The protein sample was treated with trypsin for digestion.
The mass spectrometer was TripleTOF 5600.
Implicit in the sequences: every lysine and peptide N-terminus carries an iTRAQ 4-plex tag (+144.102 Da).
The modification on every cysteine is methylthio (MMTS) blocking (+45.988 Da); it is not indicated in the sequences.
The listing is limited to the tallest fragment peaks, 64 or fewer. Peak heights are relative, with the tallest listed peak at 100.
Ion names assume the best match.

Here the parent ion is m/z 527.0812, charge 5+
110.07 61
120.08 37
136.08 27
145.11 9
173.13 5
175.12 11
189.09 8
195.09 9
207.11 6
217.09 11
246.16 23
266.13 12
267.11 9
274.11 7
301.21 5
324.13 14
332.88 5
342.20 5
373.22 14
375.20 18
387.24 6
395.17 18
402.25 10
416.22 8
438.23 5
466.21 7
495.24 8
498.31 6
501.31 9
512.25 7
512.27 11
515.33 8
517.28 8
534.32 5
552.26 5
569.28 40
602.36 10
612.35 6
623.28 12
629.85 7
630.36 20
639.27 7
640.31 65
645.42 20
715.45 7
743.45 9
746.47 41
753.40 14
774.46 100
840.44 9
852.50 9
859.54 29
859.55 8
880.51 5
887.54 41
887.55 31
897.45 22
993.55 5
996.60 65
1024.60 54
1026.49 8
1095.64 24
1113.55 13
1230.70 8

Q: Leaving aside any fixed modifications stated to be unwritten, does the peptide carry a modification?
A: Negative.

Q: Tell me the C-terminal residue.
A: It is arginine (R).

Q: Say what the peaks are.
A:
ion	m/z
y1	175.12
y2	246.16
y3	375.20
y4	512.25
y5	569.28
y6	640.31
y7	753.40
y8	840.44
y9	897.45
y10	1026.49
y11	1113.55
b2	373.22
b3	645.42
b4	774.46
b5	887.55
b6	1024.60
b6³⁺	342.20
b7	1095.64
b8²⁺	629.85
y5-NH3	552.26
y6-NH3	623.28
a4	746.47
a5	859.55
int(GH)	195.09
int(AGH)	266.13
int(HE)	267.11
int(SEG)	274.11
int(GHE)	324.13
int(AGHE)	395.17
int(DKE)	517.28
int(DKEL)	630.36
imm(H)	110.07
imm(F)	120.08
imm(Y)	136.08
cleaved tag	145.11

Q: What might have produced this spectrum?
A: LDKELHAYLFSEGSIAGHEAR
Certainty: 0.99

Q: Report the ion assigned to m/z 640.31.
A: The peak at m/z 640.31 is y6: the last 6 residues (AGHEAR), charge 1+.

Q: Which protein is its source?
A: Ferritin (DN052_14145, A0A2W1KE94), residues 78 to 98.

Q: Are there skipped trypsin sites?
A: 1 altogether: after K3.